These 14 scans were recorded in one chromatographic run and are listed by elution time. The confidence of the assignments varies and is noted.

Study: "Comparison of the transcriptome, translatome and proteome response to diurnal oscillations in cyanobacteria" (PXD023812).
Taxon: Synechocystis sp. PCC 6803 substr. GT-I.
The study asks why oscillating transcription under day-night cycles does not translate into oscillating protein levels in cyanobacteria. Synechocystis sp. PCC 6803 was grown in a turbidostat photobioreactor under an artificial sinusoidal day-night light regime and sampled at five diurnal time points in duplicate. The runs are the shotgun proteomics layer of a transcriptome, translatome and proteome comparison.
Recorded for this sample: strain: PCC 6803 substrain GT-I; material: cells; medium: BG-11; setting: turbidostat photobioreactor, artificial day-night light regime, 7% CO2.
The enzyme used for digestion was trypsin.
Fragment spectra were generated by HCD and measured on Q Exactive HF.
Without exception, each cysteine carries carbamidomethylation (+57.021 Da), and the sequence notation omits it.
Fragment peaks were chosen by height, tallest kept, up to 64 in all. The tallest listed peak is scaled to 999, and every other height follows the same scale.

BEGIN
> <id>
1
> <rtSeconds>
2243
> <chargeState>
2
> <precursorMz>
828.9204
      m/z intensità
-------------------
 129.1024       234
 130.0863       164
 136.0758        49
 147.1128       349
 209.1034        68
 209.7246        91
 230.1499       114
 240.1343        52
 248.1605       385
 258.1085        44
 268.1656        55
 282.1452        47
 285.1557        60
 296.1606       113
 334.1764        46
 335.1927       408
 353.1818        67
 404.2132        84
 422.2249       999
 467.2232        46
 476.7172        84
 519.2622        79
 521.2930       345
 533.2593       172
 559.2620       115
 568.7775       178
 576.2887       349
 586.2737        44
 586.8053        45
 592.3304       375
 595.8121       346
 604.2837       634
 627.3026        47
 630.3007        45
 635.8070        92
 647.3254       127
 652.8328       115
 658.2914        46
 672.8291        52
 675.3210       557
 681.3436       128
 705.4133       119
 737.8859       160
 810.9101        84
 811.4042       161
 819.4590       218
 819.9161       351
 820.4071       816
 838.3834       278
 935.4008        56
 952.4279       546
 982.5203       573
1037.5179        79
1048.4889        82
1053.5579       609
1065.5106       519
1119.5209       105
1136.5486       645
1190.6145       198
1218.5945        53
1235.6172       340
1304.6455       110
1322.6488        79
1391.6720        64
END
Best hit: [Gln->pyro-Glu]-QALGNHAYNIAVSSTK
Match confidence: high
Chemical formula: C72H113N21O24
Protein match: 3-oxoacyl-[acyl-carrier-protein] synthase 2 (fabF, P73283)
Taxon: Synechocystis sp.
Observed mass: 1655.826 Da
What each peak is:
129.10 → y1-H2O
130.09 → y1-NH3
136.08 → immonium Y
147.11 → y1
209.10 → int HA
230.15 → y2-H2O
248.16 → y2
268.17 → a3
285.16 → int LGN
296.16 → b3
335.19 → y3
353.18 → b4
404.21 → y4-H2O
422.22 → y4
467.22 → b5
476.72 → b9++
521.29 → y5
533.26 → b10++
568.78 → b11++
576.29 → a6
586.27 → b6-H2O
586.81 → y11-H2O++
592.33 → y6
595.81 → y11++
604.28 → b6
647.33 → a7
652.83 → y12++
658.29 → b7-NH3
672.83 → y13-NH3++
675.32 → b7
681.34 → y13++
705.41 → y7
737.89 → y14++
819.46 → y8
819.92 → p-H2O++
820.41 → p-NH3++
838.38 → b8
935.40 → b9-NH3
952.43 → b9
982.52 → y9
1037.52 → a10
1048.49 → b10-NH3
1053.56 → y10
1065.51 → b10
1119.52 → b11-NH3
1136.55 → b11
1190.61 → y11
1218.59 → b12-NH3
1235.62 → b12
1322.65 → b13
1391.67 → b14-H2O

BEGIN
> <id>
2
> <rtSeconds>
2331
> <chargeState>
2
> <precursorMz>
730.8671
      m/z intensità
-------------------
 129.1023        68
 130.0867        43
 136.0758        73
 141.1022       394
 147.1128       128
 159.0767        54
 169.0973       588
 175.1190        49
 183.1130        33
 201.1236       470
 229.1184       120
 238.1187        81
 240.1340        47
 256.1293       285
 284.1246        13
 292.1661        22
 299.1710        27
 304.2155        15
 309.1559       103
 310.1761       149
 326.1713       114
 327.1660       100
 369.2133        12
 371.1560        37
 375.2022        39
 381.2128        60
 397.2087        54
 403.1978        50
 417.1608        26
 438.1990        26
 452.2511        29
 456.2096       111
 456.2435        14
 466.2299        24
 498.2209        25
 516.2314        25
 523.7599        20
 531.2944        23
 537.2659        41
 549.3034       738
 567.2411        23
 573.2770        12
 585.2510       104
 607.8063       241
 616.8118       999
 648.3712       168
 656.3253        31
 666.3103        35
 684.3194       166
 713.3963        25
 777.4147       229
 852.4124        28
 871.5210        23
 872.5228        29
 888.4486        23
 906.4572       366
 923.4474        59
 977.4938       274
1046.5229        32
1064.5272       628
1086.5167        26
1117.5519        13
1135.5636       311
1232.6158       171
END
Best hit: DLPASAEEVPAAYK
Match confidence: high
Chemical formula: C65H101N15O23
Protein match: DNA topoisomerase 1 (topA, P73810)
Taxon: Synechocystis sp.
Observed mass: 1459.720 Da
What each peak is:
129.10 → y1-H2O
130.09 → y1-NH3
136.08 → immonium Y
141.10 → int PA-CO
147.11 → y1
159.08 → int AS
169.10 → int PA
201.12 → a2
229.12 → b2
238.12 → int PAS-H2O
240.13 → int PAA
256.13 → int PAS
292.17 → y2-H2O
310.18 → y2
326.17 → b3
327.17 → int PASA
369.21 → a4
381.21 → y3
397.21 → b4
403.20 → int PAAY
417.16 → int SAEE
452.25 → y4
456.21 → int PASAE
466.23 → b5-H2O
523.76 → y10-H2O++
537.27 → b6-H2O
549.30 → y5
585.25 → int PASAEE
607.81 → y12-H2O++
616.81 → y12++
648.37 → y6
656.33 → a7
666.31 → b7-H2O
684.32 → b7
777.41 → y7
888.45 → y8-H2O
906.46 → y8
977.49 → y9
1046.52 → y10-H2O
1064.53 → y10
1117.55 → y11-H2O
1135.56 → y11
1232.62 → y12

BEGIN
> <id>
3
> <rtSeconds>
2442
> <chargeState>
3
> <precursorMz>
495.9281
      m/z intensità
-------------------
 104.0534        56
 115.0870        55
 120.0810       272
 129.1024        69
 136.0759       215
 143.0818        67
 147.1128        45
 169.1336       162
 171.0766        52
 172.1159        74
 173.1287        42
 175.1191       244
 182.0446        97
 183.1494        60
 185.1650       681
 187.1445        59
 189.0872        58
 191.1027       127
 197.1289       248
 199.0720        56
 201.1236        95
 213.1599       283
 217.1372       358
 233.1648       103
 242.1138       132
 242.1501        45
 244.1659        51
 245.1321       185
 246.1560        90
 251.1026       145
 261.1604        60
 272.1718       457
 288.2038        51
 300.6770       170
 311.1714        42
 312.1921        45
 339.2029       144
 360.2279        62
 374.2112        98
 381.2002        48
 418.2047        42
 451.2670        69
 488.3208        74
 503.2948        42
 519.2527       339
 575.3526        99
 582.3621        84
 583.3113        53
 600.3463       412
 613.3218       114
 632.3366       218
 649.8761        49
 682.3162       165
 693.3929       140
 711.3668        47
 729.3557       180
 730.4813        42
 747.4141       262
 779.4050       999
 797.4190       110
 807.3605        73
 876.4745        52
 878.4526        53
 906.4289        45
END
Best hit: AAVPLQVGAEYDPR
Match confidence: fairly high
Chemical formula: C66H104N18O21
Protein match: UvrABC system protein B (uvrB, Q55170)
Taxon: Synechocystis sp.
Observed mass: 1484.762 Da
What each peak is:
115.09 → a2
136.08 → immonium Y
143.08 → b2
175.12 → y1
242.15 → b3
272.17 → y2
339.20 → b4
807.36 → y7
906.43 → y8
Probably co-isolated: LVFLTQDR, 2+, precursor 496.28. Ions: b2 213.16, b3 360.23, y3 418.20, y4 519.25, y5 632.34, y6 779.41

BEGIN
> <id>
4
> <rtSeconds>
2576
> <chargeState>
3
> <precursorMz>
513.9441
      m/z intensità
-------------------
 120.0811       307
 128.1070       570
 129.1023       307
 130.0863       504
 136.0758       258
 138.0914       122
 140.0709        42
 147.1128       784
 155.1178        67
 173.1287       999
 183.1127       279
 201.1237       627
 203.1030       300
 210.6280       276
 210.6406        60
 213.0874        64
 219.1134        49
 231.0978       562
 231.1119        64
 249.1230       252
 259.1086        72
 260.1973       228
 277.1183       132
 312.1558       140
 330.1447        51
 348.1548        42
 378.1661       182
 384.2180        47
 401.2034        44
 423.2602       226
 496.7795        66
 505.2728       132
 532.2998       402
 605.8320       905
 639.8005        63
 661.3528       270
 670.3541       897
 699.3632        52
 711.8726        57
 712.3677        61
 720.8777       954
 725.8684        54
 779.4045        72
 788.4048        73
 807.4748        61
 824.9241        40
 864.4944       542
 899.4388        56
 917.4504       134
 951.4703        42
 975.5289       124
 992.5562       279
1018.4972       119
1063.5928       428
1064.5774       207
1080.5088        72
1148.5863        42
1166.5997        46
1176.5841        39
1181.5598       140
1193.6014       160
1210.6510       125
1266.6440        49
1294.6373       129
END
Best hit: VTEFAQGLRDYLK
Match confidence: high
Chemical formula: C70H110N18O21
Protein match: ATP synthase subunit alpha (atpA, P27179)
Taxon: Synechocystis sp.
Observed mass: 1538.810 Da
What each peak is:
120.08 → immonium F
129.10 → y1-H2O
130.09 → y1-NH3
136.08 → immonium Y
147.11 → y1
173.13 → a2
183.11 → b2-H2O
201.12 → b2
203.10 → int TE-CO
213.09 → int TE-H2O
219.11 → int FA
231.10 → int TE
249.12 → int EF-CO
259.11 → int EF-H2O
260.20 → y2
277.12 → int EF
312.16 → b3-H2O
330.14 → int EFA-H2O
348.15 → int EFA
378.17 → int TEF
423.26 → y3
496.78 → y8++
532.30 → y9++
605.83 → y10++
661.35 → y11-H2O++
670.35 → y11++
711.87 → y12-H2O++
712.37 → y12-NH3++
720.88 → y12++
807.47 → y6
864.49 → y7
975.53 → y8-NH3
992.56 → y8
1063.59 → y9
1210.65 → y10

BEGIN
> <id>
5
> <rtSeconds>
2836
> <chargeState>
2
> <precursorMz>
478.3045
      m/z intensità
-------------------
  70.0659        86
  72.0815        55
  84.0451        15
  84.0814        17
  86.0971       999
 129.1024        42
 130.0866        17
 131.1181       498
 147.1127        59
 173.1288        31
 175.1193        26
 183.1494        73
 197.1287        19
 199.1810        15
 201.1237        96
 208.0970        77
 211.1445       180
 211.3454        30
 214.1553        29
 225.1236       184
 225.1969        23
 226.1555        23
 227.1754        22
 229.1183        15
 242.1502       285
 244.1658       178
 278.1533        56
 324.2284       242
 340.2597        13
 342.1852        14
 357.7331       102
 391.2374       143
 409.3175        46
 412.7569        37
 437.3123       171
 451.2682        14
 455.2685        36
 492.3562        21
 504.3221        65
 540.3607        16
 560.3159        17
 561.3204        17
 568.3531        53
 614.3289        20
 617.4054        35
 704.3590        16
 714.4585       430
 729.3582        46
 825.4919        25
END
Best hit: LQPLILMK
Match confidence: high
Chemical formula: C45H82N10O10S
Protein match: Slr1276 protein (slr1276, P74188)
Taxon: Synechocystis sp.
Observed mass: 954.594 Da
What each peak is:
70.07 → immonium P
84.05 → immonium Q-NH3
84.08 → immonium K-NH3
86.10 → immonium L/I
129.10 → y1-H2O
130.09 → y1-NH3
147.11 → y1
183.15 → int PL-CO
199.18 → int LI-CO
211.14 → int PL
214.16 → a2
225.12 → b2-NH3
227.18 → int LI
242.15 → b2
278.15 → y2
324.23 → int PLI
340.26 → int LIL
357.73 → y6++
391.24 → y3
437.31 → int PLIL
504.32 → y4
568.35 → int PLILM
617.41 → y5
714.46 → y6
825.49 → y7-NH3

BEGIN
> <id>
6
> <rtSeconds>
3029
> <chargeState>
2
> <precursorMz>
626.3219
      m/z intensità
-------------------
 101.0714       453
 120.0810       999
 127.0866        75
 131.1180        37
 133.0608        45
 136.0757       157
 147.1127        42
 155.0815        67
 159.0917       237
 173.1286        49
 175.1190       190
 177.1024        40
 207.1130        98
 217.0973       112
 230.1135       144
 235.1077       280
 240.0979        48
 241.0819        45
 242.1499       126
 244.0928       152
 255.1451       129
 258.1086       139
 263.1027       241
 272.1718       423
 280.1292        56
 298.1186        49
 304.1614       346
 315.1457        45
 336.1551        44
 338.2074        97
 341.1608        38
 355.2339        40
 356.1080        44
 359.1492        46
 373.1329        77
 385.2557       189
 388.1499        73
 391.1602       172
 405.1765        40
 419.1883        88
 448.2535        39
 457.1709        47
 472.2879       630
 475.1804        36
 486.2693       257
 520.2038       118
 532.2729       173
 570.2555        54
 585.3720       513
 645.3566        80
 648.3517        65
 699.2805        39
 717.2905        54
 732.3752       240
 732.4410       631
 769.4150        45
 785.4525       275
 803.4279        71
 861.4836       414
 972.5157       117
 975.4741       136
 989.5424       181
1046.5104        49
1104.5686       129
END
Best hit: FDQEFLSLPR
Match confidence: high
Chemical formula: C58H86N14O17
Protein match: Glycine--tRNA ligase beta subunit (glyS, Q55690)
Taxon: Synechocystis sp.
Observed mass: 1250.629 Da
What each peak is:
101.07 → immonium Q
120.08 → immonium F
175.12 → y1
230.11 → int QE-CO
235.11 → a2
240.10 → int QE-H2O
244.09 → int DQ
255.15 → y2-NH3
258.11 → int QE
263.10 → b2
272.17 → y2
373.13 → int DQE
385.26 → y3
391.16 → b3
405.18 → int QEF
472.29 → y4
486.27 → y8-H2O++
520.20 → b4
585.37 → y5
732.44 → y6
861.48 → y7
972.52 → y8-NH3
989.54 → y8
1104.57 → y9
Probably co-isolated: YATYAM[Oxidation]LAGDASILDER, 3+, precursor 625.97. Ions: y2 304.16, b3 336.16, y3 419.19, y4 532.27, b5 570.26, y5 645.36, b6 717.29, y7 803.43, y9 975.47, y10 1046.51

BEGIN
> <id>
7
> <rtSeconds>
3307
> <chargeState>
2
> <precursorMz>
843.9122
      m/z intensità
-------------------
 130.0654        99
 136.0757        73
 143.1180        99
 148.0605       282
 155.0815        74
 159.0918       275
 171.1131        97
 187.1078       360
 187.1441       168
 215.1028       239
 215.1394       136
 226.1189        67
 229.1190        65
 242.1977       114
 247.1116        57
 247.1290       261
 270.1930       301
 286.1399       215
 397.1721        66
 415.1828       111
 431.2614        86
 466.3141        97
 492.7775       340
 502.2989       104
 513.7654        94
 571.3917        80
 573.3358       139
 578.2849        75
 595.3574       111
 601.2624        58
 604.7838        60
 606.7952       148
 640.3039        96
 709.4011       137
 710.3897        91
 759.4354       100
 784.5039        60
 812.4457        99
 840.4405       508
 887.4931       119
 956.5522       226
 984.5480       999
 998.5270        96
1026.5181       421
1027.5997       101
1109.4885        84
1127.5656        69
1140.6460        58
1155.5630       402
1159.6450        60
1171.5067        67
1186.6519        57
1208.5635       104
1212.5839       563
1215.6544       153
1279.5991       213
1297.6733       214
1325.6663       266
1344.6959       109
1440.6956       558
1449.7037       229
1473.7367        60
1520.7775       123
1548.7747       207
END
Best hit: RIPVENMWEGIDVE
Match confidence: high
Chemical formula: C74H115N19O24S
Protein match: Ssr1114 protein (ssr1114, P74580)
Taxon: Synechocystis sp.
Observed mass: 1685.810 Da
What each peak is:
143.12 → int GI-CO
148.06 → y1
159.09 → immonium W
171.11 → int GI
187.11 → int DV-CO
215.10 → int DV
229.12 → y2-H2O
242.20 → a2
247.13 → y2
270.19 → b2
286.14 → int GID
415.18 → int EGID
466.31 → b4
513.77 → b8++
578.28 → b9++
595.36 → b5
606.80 → b10++
709.40 → b6
812.45 → a7
840.44 → b7
998.53 → a8
1026.52 → b8
1127.57 → a9
1155.56 → b9
1212.58 → b10
1297.67 → a11
1325.67 → b11
1440.70 → b12

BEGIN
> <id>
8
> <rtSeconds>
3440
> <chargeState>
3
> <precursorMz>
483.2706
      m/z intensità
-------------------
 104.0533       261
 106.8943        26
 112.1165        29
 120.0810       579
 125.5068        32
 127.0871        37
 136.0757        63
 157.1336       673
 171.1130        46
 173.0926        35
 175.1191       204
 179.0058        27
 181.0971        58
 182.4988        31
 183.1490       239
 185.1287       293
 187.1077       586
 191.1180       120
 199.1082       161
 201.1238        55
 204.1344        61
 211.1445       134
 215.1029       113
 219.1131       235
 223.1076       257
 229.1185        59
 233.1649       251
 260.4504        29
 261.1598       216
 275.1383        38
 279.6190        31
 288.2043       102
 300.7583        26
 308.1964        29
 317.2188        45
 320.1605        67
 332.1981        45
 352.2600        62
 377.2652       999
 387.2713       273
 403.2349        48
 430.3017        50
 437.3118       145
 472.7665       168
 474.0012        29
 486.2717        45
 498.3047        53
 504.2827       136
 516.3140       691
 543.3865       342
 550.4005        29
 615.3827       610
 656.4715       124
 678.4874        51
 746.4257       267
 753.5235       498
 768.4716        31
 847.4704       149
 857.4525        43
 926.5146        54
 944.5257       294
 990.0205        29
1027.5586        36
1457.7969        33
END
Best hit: ALFATPTMVEVLR
Match confidence: high
Chemical formula: C66H110N16O18S
Protein match: Sll0837 protein (sll0837, P73762)
Taxon: Synechocystis sp.
Observed mass: 1446.790 Da
What each peak is:
104.05 → immonium M
120.08 → immonium F
157.13 → a2
171.11 → int TP-CO
173.09 → int AT
175.12 → y1
181.10 → int TP-H2O
185.13 → b2
191.12 → int FA-CO
199.11 → int TP
201.12 → int VE-CO
219.11 → int FA
229.12 → int VE
233.16 → int LF-CO
261.16 → int LF
288.20 → y2
308.20 → y5++
320.16 → int FAT
332.20 → b3
387.27 → y3
403.23 → b4
472.77 → y8++
486.27 → b5-H2O
498.30 → y4-H2O
504.28 → b5
516.31 → y4
615.38 → y5
746.43 → y6
847.47 → y7
926.51 → y8-H2O
944.53 → y8
1027.56 → y9-H2O

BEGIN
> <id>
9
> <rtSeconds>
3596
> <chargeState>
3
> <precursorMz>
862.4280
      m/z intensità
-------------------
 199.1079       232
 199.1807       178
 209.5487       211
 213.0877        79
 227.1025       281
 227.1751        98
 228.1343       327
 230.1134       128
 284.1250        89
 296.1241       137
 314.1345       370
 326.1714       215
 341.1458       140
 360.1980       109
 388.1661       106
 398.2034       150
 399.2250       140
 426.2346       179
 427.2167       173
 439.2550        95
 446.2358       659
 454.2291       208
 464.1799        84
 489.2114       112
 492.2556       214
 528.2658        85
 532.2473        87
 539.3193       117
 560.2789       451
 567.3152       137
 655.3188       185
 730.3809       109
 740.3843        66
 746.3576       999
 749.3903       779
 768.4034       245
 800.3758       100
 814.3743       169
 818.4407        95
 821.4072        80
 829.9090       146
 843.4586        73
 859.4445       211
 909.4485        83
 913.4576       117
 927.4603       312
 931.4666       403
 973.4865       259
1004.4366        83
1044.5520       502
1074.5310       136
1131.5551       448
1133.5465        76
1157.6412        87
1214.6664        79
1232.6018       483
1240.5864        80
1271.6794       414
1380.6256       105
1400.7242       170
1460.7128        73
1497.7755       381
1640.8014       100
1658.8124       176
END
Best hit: VQCTPDLLPTDITGTNIWNPSSR
Match confidence: high
Chemical formula: C111H177N31O38S
Protein match: MoxR protein (moxR, Q55419)
Taxon: Synechocystis sp.
Observed mass: 2584.262 Da
What each peak is:
199.11 → int TP
213.09 → int PD
228.13 → b2
296.12 → int TPD-H2O
314.13 → int TPD
326.17 → int PDL
388.17 → b3
427.22 → int TPDL
439.26 → int PDLL
446.24 → y4
489.21 → b4
528.27 → int PTDIT
560.28 → y5
746.36 → y6
814.37 → b7
829.91 → y15++
859.44 → y7
909.45 → b8-H2O
927.46 → b8
973.49 → y8
1074.53 → y9
1131.56 → y10
1232.60 → y11
1240.59 → b11
1460.71 → y13
1640.80 → y15-H2O
1658.81 → y15
Probably co-isolated: ILPEGGILYLYGPYR, 2+, precursor 862.47. Ions: b2 227.18, y4 492.26, b6 567.32, y5 655.32, y6 768.40, y7 931.47, y8 1044.55, y9 1157.64, y11 1271.68, y12 1400.72, y13 1497.78

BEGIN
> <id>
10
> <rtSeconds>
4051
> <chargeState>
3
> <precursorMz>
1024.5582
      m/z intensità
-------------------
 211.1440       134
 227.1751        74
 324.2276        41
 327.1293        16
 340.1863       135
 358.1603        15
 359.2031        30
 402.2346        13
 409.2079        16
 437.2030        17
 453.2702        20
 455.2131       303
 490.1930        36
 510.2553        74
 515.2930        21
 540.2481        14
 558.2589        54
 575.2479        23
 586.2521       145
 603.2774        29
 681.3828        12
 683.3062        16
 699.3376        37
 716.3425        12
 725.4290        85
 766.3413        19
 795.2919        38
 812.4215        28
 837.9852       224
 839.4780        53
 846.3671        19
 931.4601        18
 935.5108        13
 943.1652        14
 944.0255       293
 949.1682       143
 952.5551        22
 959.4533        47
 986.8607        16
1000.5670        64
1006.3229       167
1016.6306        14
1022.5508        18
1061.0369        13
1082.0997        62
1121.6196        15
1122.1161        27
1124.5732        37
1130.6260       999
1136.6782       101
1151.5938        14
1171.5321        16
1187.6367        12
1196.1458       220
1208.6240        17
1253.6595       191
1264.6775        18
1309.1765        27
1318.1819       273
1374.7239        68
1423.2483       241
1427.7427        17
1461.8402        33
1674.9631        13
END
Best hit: ILPIEDMPYLPDGRPIDIALNPLGVPSR
Match confidence: high
Chemical formula: C140H227N35O40S
Protein match: DNA-directed RNA polymerase subunit beta (rpoB, P77965)
Taxon: Synechocystis sp.
Observed mass: 3070.653 Da
What each peak is:
211.14 → int LP
227.18 → b2
324.23 → b3
340.19 → int PIE
358.16 → int IED
359.20 → y3
453.27 → int LPIE
455.21 → int PIED
515.29 → y5
586.25 → int PIEDM
681.38 → b6
683.31 → int PIEDMP
725.43 → y7
812.42 → b7
837.99 → y16++
839.48 → y8
935.51 → y18-NH3++
944.03 → y18++
949.17 → y26+++
952.56 → y9
986.86 → y27+++
1000.57 → y19++
1082.10 → y20++
1121.62 → y21-H2O++
1122.12 → y21-NH3++
1130.63 → y21++
1136.68 → y11
1187.64 → y22-NH3++
1196.15 → y22++
1253.66 → y23++
1309.18 → y24-H2O++
1318.18 → y24++
1374.72 → y25++
1423.25 → y26++
1461.84 → y14
1674.96 → y16

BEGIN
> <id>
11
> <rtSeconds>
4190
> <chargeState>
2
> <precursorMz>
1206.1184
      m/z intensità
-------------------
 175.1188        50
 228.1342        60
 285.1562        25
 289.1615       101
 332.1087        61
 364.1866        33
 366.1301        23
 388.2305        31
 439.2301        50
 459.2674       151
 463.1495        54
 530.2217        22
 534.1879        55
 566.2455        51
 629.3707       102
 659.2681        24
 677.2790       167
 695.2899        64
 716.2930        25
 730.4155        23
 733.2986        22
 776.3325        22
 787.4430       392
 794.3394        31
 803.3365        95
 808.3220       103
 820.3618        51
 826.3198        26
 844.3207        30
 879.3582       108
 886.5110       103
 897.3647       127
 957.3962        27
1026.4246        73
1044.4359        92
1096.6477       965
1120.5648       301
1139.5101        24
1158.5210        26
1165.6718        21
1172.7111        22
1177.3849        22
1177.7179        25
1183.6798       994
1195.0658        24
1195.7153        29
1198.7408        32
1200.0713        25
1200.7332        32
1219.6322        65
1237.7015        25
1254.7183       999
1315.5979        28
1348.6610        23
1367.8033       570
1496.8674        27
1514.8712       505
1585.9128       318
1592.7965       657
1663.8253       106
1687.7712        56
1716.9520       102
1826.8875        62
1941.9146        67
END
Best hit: SLYSDEMAFLASPLVGTGIAVNR
Match confidence: high
Chemical formula: C107H171N27O34S
Protein match: Uncharacterized protein sll1526 (sll1526, P74360)
Taxon: Synechocystis sp.
Observed mass: 2410.222 Da
What each peak is:
175.12 → y1
289.16 → y2
332.11 → int SDE
364.19 → b3
366.13 → int YSD
388.23 → y3
459.27 → y4
463.15 → int SDEM
566.25 → b5
629.37 → y6
677.28 → b6-H2O
695.29 → b6
730.42 → y7
787.44 → y8
808.32 → b7-H2O
879.36 → b8-H2O
886.51 → y9
897.36 → b8
1026.42 → b9-H2O
1044.44 → b9
1096.65 → y11
1139.51 → b10-H2O
1165.67 → y12-H2O
1183.68 → y12
1237.70 → y13-NH3
1254.72 → y13
1315.60 → b12
1367.80 → y14
1496.87 → y15-H2O
1514.87 → y15
1585.91 → y16
1716.95 → y17
Probably co-isolated: NLGWDYAPFEVPQEVLDYTR, 2+, precursor 1206.58. Ions: b2 228.13, b3 285.16, y3 439.23, b7 820.36, y9 1120.56, y10 1219.63, y13 1592.80, y14 1663.83, y15 1826.89, y16 1941.91

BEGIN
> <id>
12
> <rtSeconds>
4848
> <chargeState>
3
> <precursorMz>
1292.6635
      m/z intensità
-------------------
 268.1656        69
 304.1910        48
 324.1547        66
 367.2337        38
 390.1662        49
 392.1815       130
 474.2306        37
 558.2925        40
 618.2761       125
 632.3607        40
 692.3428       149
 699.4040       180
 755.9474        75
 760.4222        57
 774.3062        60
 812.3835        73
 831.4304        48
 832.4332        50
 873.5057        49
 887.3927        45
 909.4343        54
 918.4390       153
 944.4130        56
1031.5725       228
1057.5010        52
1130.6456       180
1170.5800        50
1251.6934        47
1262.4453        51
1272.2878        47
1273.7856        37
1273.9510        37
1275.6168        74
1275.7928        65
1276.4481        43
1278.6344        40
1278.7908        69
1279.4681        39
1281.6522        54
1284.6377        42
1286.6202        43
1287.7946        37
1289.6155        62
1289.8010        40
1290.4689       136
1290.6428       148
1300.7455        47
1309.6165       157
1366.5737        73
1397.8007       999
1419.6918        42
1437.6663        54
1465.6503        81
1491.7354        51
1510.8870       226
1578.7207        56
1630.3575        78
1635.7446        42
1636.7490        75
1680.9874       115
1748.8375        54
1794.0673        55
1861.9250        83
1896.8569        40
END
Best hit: DLYPEPPPPGM[Oxidation]VPSCSEGGVLGILPGIVGTIQATEALK
Match confidence: fairly high
Chemical formula: C173H279N41O55S2
Protein match: Probable adenylyltransferase/sulfurtransferase MoeZ (moeB, P74344)
Taxon: Synechocystis sp.
Observed mass: 3874.969 Da
What each peak is:
268.17 → int LPG
324.15 → int PEP
367.23 → int PGIV
390.17 → int YPE
392.18 → b3
618.28 → b5
632.36 → y6
699.40 → y14++
755.95 → y15++
760.42 → y7
812.38 → b7
873.51 → y8
909.43 → b8
1031.57 → y10
1130.65 → y11
1300.75 → y13
1309.62 → b12
1397.80 → y14
1510.89 → y15
1680.99 → y17
1794.07 → y18

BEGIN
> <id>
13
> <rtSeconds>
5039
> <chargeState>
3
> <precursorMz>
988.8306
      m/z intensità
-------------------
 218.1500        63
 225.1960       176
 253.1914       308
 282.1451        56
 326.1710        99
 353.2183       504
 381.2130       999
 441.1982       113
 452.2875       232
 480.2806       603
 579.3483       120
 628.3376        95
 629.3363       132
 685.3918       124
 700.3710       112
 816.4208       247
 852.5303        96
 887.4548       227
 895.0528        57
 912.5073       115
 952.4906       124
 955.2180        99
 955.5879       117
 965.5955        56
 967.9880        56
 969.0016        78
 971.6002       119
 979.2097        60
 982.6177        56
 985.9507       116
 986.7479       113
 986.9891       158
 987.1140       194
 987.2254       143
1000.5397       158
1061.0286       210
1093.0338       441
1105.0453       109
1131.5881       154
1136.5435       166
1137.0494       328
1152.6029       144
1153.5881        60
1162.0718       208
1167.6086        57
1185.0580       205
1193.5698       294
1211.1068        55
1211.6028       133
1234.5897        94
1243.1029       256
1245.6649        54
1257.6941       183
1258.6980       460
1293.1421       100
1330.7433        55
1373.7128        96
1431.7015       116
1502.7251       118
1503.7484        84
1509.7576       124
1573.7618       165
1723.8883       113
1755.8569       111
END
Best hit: [Gln->pyro-Glu]-QGIVVVNSPEGNTIAAAEHALAM[Oxidation]MMALAR
Match confidence: very low
Alternative assignments: [Gln->pyro-Glu]-QGIVVVNSPEGNTIAAAEHALAMM[Oxidation]MALAR - very low; [Gln->pyro-Glu]-QGIVVVNSPEGNTIAAAEHALAMMM[Oxidation]ALAR - very low
Protein match: D-3-phosphoglycerate dehydrogenase (serA, P73821)
Taxon: Synechocystis sp.
Observed mass: 2963.470 Da
What each peak is (first sequence):
282.15 → b3
353.22 → a4
381.21 → b4
452.29 → a5
480.28 → b5
579.35 → b6
1061.03 → y21-CH4SO++
1093.03 → y21++
1136.54 → y22++
1137.05 → y22++ M+1
1167.61 → y11-CH4SO
1185.06 → y23-NH3++
1193.57 → y23++
1211.11 → y24-CH4SO++
1211.60 → y24-CH4SO++ M+1
1234.59 → y24-NH3++
1243.10 → y24++
1373.71 → b14-H2O
1431.70 → y13
1502.73 → y14
1509.76 → y15-CH4SO
1573.76 → y15
1723.89 → y17-CH4SO

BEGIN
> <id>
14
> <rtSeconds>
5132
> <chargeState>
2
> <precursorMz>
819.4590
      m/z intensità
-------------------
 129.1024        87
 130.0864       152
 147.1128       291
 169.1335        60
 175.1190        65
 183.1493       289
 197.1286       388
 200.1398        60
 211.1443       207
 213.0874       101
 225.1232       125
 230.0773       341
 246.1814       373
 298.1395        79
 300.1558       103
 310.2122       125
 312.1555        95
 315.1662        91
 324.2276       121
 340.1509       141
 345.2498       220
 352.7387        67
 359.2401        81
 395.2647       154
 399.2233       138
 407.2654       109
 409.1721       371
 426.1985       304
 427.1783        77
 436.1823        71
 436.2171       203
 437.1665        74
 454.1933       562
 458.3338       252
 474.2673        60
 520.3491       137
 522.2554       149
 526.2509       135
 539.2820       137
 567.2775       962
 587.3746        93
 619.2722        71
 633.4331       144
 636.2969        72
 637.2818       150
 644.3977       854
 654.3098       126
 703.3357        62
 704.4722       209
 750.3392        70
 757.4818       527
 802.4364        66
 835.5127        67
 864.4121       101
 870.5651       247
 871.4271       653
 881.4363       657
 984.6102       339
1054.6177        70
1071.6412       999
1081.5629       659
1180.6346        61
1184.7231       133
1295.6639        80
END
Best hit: [Gln->pyro-Glu]-QLDNLSNLIGELVVK
Match confidence: high
Chemical formula: C73H124N18O24
Protein match: histidine kinase (slr0322, Q55527)
Taxon: Synechocystis sp.
Observed mass: 1636.903 Da
What each peak is:
129.10 → y1-H2O
130.09 → y1-NH3
147.11 → y1
197.13 → a2
225.12 → b2
230.08 → int DN
246.18 → y2
300.16 → int IGE
312.16 → a3
315.17 → int NLS
340.15 → b3
345.25 → y3
399.22 → int GELV
426.20 → a4
436.18 → b4-H2O
437.17 → b4-NH3
454.19 → b4
458.33 → y4
539.28 → a5
567.28 → b5
587.37 → y5
636.30 → b6-H2O
637.28 → b6-NH3
644.40 → y6
654.31 → b6
750.34 → b7-H2O
757.48 → y7
864.41 → b8-NH3
870.57 → y8
881.44 → b8
984.61 → y9
1054.62 → y10-NH3
1071.64 → y10
1184.72 → y11